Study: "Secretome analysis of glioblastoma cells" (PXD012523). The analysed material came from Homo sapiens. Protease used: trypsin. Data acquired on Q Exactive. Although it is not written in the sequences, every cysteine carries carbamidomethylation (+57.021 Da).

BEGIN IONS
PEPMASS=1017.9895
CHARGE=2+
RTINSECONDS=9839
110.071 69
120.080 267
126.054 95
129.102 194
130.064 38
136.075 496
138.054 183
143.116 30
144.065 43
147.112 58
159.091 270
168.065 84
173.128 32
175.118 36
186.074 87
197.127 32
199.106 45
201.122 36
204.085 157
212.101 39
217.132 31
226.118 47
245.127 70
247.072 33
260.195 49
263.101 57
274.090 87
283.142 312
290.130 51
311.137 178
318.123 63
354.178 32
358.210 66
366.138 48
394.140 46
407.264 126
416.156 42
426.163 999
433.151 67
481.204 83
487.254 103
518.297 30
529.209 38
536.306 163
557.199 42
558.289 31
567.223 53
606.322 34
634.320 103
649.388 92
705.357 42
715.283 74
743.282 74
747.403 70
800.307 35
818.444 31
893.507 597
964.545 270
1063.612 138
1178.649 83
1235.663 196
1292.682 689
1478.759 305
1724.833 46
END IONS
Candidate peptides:
#1 YFDMWGGDVAPFIEFLK	0.99
Modifications: none
Formula: C100H135N19O25S
Share of listed intensity explained: 82%
Cleavages seen: 14 of 16
Protein's organism: Homo sapiens
Observed mass: 2033.964 Da
Annotated peaks: 147.11: y1, 260.20: y2, 407.26: y3, 536.31: y4, 649.39: y5, 893.51: y7, 964.55: y8, 1063.61: y9, 1178.65: y10, 1235.66: y11, 1292.68: y12, 1478.76: y13, 1724.83: y15, 311.14: b2, 426.16: b3, 557.20: b4, 743.28: b5, 800.31: b6, 129.10: y1-H2O, 518.30: y4-H2O, 283.14: a2, 529.21: a4, 715.28: a5, 217.13: int PF-CO, 245.13: int PF, 247.07: int DM, 263.10: int FD, 290.13: int MW-CO, 318.12: int MW, 358.21: int PFI, 394.14: int FDM, 416.16: int WGGD, 433.15: int DMW, 487.25: int PFIE, 634.32: int PFIEF, 747.40: int PFIEFL, 120.08: F immonium, 136.08: Y immonium, 159.09: W immonium